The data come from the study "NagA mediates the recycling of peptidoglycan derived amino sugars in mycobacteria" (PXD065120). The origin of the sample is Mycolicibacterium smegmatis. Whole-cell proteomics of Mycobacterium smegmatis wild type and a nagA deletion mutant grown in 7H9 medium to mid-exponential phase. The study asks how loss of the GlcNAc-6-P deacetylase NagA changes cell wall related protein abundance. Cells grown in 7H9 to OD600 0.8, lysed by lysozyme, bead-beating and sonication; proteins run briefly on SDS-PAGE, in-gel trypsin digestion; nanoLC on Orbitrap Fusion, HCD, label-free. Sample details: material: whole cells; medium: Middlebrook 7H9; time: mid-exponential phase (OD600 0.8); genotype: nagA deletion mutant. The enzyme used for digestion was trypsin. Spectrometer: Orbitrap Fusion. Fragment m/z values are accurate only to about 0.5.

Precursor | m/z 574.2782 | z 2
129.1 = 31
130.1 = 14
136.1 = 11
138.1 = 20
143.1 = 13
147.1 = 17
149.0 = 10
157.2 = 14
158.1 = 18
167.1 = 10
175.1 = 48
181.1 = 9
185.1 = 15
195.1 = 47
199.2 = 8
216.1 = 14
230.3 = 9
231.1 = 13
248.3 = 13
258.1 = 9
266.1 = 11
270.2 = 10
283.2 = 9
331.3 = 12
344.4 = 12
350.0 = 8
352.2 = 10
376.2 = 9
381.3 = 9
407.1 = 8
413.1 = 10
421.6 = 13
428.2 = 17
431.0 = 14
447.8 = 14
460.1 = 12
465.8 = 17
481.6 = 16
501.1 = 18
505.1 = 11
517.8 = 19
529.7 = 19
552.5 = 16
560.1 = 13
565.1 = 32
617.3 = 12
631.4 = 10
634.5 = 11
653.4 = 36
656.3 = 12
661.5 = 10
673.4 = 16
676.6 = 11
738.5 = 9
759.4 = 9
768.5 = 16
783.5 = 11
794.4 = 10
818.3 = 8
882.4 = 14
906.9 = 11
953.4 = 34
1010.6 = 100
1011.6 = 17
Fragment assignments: {"y1": 175.1, "y4": 552.5, "y5": 653.4, "y6": 768.5, "y7": 882.4, "y8": 953.4, "y9": 1010.6, "b2": 195.1, "b3": 266.1, "b7": 759.4, "y1-H2O": 157.2, "y1-NH3": 158.1, "y2-H2O": 270.2, "a2": 167.1, "a4": 352.2, "prec-H2O 2+": 565.1, "Y immonium": 136.1, "y9 M+1": 1011.6}
Top candidate: HGANDTYTLR
Match confidence: 0.99
Elemental formula: C48H74N16O17
Calculated mass: 1146.5418 Da
Intensity explained: 44%
Bond coverage: 8 of 9
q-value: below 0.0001
Taxon: Mycolicibacterium smegmatis
Precursor neutral mass: 1146.542 Da
Stretches of unproven order: T8-L9